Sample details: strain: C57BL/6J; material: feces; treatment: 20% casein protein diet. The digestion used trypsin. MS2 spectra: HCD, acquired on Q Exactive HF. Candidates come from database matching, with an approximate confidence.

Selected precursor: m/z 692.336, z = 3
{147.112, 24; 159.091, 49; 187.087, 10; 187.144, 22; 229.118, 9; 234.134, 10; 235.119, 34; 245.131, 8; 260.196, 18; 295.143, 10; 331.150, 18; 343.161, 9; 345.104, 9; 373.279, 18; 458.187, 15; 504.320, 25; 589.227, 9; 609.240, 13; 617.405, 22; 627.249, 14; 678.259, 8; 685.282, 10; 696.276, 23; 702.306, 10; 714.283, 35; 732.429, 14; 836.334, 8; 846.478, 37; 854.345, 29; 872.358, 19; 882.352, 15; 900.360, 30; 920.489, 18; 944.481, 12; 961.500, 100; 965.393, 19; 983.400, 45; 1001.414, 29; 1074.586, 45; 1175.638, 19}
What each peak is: 147.112 is y1 | 159.091 is imm(W) | 187.144 is y3++ | 229.118 is int(LD) | 235.119 is b2 | 245.131 is int(IM) | 260.196 is y2 | 331.150 is b3-H2O | 343.161 is int(LDN) | 345.104 is int(DND) | 373.279 is y3 | 458.187 is int(LDND) | 504.320 is y4 | 609.240 is b5-H2O | 617.405 is y5 | 627.249 is b5 | 696.276 is b6-H2O | 714.283 is b6 | 732.429 is y6 | 846.478 is y7 | 882.352 is b7-H2O | 900.360 is b7 | 944.481 is y8-NH3 | 961.500 is y8 | 983.400 is b8-H2O | 1001.414 is b8 | 1074.586 is y9 | 1175.638 is y10
Candidate: HPNYN[+0.9840]SWTLDNDIMLIK (confidence 80%) or HPN[+0.9840]YNSWTLDNDIMLIK (confidence 15%)
Same sequence; the site is what is uncertain.
Protein: Anionic trypsin-2 (Prss2, P07146)
Observed mass: 2073.986 Da